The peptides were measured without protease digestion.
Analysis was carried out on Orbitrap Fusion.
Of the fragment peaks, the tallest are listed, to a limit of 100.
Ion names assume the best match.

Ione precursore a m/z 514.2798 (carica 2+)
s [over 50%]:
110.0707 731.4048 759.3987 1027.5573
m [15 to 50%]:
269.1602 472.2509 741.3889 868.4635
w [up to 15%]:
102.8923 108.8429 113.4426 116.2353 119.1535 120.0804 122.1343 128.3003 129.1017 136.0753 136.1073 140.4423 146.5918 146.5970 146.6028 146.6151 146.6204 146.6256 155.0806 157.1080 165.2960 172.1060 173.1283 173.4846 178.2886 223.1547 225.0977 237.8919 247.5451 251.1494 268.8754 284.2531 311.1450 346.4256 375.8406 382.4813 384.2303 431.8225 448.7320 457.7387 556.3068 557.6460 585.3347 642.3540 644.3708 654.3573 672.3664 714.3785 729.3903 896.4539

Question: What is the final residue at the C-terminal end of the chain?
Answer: Leucine or isoleucine, i.e. L/I.

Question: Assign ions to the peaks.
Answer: {"y2 +HL": 269.1602, "y5 +LSS": 556.3068, "b4": 472.2509, "b5 +L": 585.3347, "b6 +S": 672.3664, "b7 +S": 759.3987, "b8 +H": 896.4539, "b8++": 448.7320, "y2-H2O": 251.1494, "b6-H2O": 654.3573, "b7-H2O": 741.3889, "a6": 644.3708, "a7": 731.4048, "a8": 868.4635, "precursor": 1027.5573, "int. SH": 225.0977, "imm. H": 110.0707}

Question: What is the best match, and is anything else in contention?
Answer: RTVDLSSHL (0.99)

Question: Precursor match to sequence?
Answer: Calculated m/z: 514.2802; error: -0.7 ppm.